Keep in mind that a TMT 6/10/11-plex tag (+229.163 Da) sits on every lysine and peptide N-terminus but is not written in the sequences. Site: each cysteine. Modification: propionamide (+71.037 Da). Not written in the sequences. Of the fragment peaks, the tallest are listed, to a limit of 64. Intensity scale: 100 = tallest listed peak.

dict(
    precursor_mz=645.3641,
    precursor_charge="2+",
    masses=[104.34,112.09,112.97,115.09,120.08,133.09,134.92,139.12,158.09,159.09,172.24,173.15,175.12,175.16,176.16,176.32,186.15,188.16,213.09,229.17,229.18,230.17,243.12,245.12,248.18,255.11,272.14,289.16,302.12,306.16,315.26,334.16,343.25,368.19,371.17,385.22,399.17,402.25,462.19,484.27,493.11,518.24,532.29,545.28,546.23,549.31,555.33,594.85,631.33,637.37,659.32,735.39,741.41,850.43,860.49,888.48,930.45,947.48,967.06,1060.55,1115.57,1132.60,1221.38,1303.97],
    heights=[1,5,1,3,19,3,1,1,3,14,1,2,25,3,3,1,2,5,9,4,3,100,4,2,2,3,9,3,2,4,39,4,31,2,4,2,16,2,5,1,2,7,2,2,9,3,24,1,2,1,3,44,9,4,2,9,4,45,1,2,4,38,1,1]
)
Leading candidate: IPDWFLNR
Match probability: 99%
Other candidates: none
Mods: only the fixed ones | Formula: C59[13C]4H93N14[15N]O14 | Monoisotopic mass: 1288.7131 Da | Precursor error: +0.4 ppm | Intensity explained: 78% | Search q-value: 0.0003 | Precursor neutral mass: 1288.714 Da | Stretches of unproven order: none
Assigned peaks: 175.12: y1 | 289.16: y2 | 402.25: y3 | 549.31: y4 | 735.39: y5 | 850.43: y6 | 947.48: y7 | 343.25: b1 | 555.33: b3 | 741.41: b4 | 888.48: b5 | 158.09: y1-NH3 | 272.14: y2-NH3 | 385.22: y3-NH3 | 532.29: y4-NH3 | 930.45: y7-NH3 | 315.26: a1 | 860.49: a5 | 213.09: PD internal | 302.12: DW internal | 306.16: WF-CO internal | 334.16: WF internal | 399.17: PDW internal | 546.23: PDWF internal | 659.32: PDWFL internal | 112.09: imm R-NH3 | 120.08: imm F | 159.09: imm W | 230.17: intact tag

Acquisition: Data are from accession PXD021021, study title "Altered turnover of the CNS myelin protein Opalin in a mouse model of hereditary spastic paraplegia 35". The material is from Mus musculus. Myelin purified from brain by sucrose gradient; acetone precipitation, DTT reduction, acrylamide alkylation, trypsin digestion, TMTsixplex labelling, OFFGEL fractionation (12 fractions), StageTip desalting; Easy-nLC C18 60 min gradient, Orbitrap Velos HCD top10. Conditions of this sample: material: brain myelin; mixed conditions: wild type and FA2H knockout at 6, 13 and 17 months. Proteolysis was carried out with trypsin. These spectra were measured on LTQ Orbitrap Velos. Fragment m/z values are singly charged equivalents where a charge could be assigned, and as recorded otherwise.